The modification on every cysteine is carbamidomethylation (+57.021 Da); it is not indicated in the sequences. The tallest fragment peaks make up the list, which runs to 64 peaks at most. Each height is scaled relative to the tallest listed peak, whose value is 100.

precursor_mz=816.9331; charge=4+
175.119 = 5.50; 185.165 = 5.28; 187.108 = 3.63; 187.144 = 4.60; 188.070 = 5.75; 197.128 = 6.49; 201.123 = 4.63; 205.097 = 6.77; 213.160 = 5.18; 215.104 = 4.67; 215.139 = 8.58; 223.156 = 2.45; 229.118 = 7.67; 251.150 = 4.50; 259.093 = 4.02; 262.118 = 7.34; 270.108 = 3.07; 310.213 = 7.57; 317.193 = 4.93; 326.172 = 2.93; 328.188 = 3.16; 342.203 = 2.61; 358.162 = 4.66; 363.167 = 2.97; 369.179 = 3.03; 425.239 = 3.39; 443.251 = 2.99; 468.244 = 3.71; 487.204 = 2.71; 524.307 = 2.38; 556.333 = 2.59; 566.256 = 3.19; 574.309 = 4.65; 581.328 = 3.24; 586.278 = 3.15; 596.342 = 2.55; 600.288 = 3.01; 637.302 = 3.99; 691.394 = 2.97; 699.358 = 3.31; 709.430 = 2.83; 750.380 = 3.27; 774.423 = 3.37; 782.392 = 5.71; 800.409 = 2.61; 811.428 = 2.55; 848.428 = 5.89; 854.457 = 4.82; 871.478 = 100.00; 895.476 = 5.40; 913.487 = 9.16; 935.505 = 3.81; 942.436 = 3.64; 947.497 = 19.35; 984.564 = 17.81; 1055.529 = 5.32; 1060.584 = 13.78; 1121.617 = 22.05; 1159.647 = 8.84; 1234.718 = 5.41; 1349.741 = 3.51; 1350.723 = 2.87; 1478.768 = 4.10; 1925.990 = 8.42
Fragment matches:
175.119 → y1
574.309 → y4
774.423 → y6
871.478 → y7
984.564 → y8
1121.617 → y9
1234.718 → y10
1349.741 → y11
1478.768 → y12
1925.990 → y17
215.139 → b2
556.333 → b5
913.487 → b8
854.457 → y7-NH3
197.128 → b2-H2O
310.213 → b3-H2O
895.476 → b8-H2O
187.144 → a2
185.165 → int. IV-CO
187.108 → int. VD-CO
201.123 → int. SI
213.160 → int. IV
215.104 → int. VD
223.156 → int. IH-CO
229.118 → int. VE
251.150 → int. IH
259.093 → int. EE
328.188 → int. VEV
342.203 → int. IVE
358.162 → int. EVE
443.251 → int. TIVE
487.204 → int. EVEE
Suggested sequence: ITIVEVEEIVDVGTFAAEDIHIPSIYVHR, probability 90%
Monoisotopic mass: 3263.7078 Da; Intensity explained: 65%; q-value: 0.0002

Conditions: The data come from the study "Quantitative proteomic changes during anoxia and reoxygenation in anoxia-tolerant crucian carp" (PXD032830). Cleaved with trypsin. Recorded on Q Exactive.